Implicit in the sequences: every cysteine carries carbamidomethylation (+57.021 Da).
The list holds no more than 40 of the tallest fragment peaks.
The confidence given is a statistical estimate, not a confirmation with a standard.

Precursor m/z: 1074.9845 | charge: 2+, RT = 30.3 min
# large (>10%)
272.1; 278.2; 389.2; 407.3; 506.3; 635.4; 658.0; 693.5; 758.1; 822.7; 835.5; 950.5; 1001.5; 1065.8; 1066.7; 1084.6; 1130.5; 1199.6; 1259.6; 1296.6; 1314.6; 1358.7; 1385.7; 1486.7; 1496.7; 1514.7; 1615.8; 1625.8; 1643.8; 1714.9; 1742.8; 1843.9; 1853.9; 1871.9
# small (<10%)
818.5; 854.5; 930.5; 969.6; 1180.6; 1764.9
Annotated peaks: y2 +MK 278.2 | y3 +E 407.3 | y4 +V 506.3 | y5 +E 635.4 | y7 +AE 835.5 | y8 +D 950.5 | y10 +DD 1180.6 | y14++ 818.5 | y15 +E 1764.9 | b3 +EAA 272.1 | b8 854.5 | b9 +D 969.6 | b10 +D 1084.6 | b11 +D 1199.6 | b12 +D 1314.6 | b12++ 658.0 | b13 +A 1385.7 | b13++ 693.5 | b14 +E 1514.7 | b14++ 758.1 | b15 +E 1643.8 | b15++ 822.7 | b16 +V 1742.8 | b17 +E 1871.9 | y3-H2O 389.2 | y16-H2O++ 930.5 | y18-H2O++ 1001.5 | b12-H2O 1296.6 | b14-H2O 1496.7 | b15-H2O 1625.8 | b17-H2O 1853.9 | a14 1486.7 | a15 1615.8 | a16 1714.9 | a17 1843.9 | prec-H2O++ 1065.8
Possible peptides:
1. EAAIEALRDDDDAEEVEMK 99%
Molecular formula: C87H141N23O38S | Error: +0.7 ppm | Cleavages seen: 13 of 18 | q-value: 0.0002 | Measured neutral mass: 2147.954 Da | Stretches of unproven order: E1-A3, A6-R8, M18-K19

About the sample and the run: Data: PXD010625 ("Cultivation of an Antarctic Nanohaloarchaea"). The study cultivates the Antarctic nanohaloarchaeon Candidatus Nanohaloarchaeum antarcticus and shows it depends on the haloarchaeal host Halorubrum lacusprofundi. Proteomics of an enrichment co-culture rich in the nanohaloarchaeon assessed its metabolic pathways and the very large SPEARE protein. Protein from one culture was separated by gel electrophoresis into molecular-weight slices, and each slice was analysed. Sample conditions: run type: fraction series; organism: Candidatus Nanohaloarchaeum antarcticus with Halorubrum lacusprofundi (enrichment co-culture); material: cells (whole cell protein extract); extract: SDS-PAGE gel slice, in-gel trypsin digest; fraction: gel slice 95-175 kDa. Protein digestion was performed with trypsin. The spectra were recorded on Orbitrap Fusion Lumos. The fragment scans are low resolution (about ±0.5 m/z).